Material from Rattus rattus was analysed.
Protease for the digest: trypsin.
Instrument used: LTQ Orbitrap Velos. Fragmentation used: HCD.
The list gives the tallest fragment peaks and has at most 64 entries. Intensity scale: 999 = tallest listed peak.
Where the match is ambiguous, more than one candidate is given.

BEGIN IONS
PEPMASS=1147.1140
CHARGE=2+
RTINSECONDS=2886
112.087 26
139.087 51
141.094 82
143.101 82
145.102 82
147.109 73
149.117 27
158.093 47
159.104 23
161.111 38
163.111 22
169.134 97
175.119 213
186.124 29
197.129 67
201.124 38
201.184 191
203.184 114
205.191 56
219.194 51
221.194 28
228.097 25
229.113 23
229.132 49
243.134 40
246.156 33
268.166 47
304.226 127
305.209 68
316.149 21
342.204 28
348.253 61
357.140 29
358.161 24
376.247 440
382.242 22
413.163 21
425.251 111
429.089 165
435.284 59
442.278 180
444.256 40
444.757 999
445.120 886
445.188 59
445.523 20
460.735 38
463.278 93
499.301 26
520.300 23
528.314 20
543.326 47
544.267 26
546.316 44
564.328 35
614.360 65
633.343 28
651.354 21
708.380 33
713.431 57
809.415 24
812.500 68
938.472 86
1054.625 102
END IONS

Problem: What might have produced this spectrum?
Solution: [iTRAQ8plex]-ASTSGTEVSDLEVVATPVAR
Confidence in the match: 99%
Runners-up: nothing close

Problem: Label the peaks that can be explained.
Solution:
112.087 R-NH3 immonium
158.093 y1-NH3
175.119 y1
229.132 y2-NH3
246.156 y2
268.166 internal PVA
305.209 tag ion
316.149 internal EVS
342.204 internal LEV
348.253 a1
358.161 internal DLE
376.247 b1
425.251 y4-NH3
435.284 a2
442.278 y4
445.188 internal SDLE
463.278 b2
543.326 y5
546.316 b3-H2O
564.328 b3
614.360 y6
633.343 b4-H2O
651.354 b4
708.380 b5
713.431 y7
809.415 b6
812.500 y8
938.472 b7
1054.625 y10

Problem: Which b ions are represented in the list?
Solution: b1, b2, b3, b4, b5, b6 and b7.

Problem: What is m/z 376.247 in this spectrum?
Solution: The peak at m/z 376.247 is the ion b1, which here means the first residue (A), charge 1+.

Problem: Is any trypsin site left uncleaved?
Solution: There are none.